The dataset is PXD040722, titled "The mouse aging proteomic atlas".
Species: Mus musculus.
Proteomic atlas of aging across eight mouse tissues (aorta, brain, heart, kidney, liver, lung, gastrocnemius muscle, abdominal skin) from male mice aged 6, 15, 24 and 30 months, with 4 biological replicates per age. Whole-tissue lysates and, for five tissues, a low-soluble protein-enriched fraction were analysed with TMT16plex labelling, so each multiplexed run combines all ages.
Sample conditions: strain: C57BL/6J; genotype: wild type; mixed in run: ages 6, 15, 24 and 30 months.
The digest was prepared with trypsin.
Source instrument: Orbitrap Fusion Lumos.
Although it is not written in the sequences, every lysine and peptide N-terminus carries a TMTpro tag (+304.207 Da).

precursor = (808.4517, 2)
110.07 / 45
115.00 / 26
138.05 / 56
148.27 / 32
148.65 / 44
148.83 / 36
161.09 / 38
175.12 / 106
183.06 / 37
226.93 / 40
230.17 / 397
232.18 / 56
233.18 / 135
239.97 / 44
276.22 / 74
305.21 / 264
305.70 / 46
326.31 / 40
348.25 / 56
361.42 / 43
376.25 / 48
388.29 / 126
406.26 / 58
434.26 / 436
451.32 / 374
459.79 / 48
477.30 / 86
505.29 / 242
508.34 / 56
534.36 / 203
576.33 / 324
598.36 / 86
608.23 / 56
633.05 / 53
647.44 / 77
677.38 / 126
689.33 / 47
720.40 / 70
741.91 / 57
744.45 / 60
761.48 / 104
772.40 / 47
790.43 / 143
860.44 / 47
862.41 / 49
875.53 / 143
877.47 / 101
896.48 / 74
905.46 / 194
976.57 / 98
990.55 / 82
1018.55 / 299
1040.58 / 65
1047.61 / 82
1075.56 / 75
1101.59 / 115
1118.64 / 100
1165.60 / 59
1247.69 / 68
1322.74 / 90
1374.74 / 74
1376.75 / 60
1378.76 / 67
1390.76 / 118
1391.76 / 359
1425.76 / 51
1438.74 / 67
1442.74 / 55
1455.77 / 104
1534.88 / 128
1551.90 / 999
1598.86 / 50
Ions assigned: {"451.32": "y1", "598.36": "y2", "1040.58": "y6", "434.26": "b1", "505.29": "b2", "576.33": "b3", "677.38": "b4", "905.46": "b6", "1018.55": "b7", "534.36": "y2-CH4SO", "647.44": "y3-CH4SO", "761.48": "y4-CH4SO", "875.53": "y5-CH4SO", "976.57": "y6-CH4SO", "1047.61": "y7-CH4SO", "1101.59": "b8-CH4SO", "406.26": "a1", "477.30": "a2", "877.47": "a6", "990.55": "a7", "305.21": "tag ion"}
Best candidate: EAATNNLM[+15.9949]K 99%
Modified residues: oxidation on M8 | Share of listed intensity explained: 42% | Backbone bonds with an ion: 7 of 8 | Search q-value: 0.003 | Organism: Mus musculus | Observed mass: 1614.889 Da